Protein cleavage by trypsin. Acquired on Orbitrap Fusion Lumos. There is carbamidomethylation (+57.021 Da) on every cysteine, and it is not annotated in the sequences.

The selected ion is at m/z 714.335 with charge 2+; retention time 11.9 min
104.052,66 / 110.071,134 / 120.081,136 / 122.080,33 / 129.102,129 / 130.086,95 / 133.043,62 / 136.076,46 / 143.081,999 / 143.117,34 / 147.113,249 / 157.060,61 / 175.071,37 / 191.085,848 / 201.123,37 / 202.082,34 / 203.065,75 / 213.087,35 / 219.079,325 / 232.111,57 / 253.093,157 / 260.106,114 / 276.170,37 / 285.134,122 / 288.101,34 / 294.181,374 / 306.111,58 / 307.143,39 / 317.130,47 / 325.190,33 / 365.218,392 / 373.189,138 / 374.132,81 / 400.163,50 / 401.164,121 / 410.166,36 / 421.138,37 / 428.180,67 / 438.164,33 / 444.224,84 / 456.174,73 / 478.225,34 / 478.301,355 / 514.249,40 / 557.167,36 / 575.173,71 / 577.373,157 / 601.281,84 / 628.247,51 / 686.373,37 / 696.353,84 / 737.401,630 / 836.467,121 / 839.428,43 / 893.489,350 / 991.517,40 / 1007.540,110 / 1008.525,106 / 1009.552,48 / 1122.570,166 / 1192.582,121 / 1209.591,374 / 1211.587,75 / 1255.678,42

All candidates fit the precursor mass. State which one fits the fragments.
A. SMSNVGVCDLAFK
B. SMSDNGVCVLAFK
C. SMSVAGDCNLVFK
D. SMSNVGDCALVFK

B fits best.

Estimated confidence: 0.99
Assignments:
104.052 → imm. M
120.081 → imm. F
129.102 → y1-18
130.086 → y1-17
133.043 → imm. C(cam)
147.113 → y1
175.071 → internal SD-28
191.085 → a2
203.065 → internal SD
219.079 → b2
232.111 → internal VC-28
260.106 → internal VC
276.170 → y2-18
288.101 → b3-18
294.181 → y2
306.111 → b3
317.130 → internal GVC
365.218 → y3
373.189 → internal CVL
374.132 → internal SDNG
421.138 → b4
444.224 → internal CVLA
478.301 → y4
575.173 → b6-17
577.373 → y5
737.401 → y6
836.467 → y7
893.489 → y8
1007.540 → y9
1122.570 → y10
1209.591 → y11